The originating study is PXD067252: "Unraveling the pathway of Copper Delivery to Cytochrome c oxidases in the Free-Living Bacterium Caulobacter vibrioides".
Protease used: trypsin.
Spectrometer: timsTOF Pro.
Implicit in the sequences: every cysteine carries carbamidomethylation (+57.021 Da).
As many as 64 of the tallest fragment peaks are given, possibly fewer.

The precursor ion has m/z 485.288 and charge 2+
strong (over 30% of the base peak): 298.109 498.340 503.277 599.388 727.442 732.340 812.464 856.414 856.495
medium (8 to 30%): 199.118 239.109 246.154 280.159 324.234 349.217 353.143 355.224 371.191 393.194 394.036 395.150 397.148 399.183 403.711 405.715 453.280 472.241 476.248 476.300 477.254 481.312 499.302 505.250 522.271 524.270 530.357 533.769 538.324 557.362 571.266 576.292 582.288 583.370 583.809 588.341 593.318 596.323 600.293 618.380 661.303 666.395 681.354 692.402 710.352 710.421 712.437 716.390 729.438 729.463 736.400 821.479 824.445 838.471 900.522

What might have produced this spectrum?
{"LEQTPLIR": "confident"}

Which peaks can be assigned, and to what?
498.340: y4, 599.388: y5 +T, 727.442: y6 +Q, 856.495: y7 +E, 371.191: b3 +LEQ, 472.241: b4 +T, 481.312: y4-NH3, 710.421: y6-NH3, 355.224: y6-H2O++, 838.471: y7-H2O

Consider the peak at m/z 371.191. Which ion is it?
m/z: 371.191 | Ion: b3 | Description: the first 3 residues (LEQ), charge 1+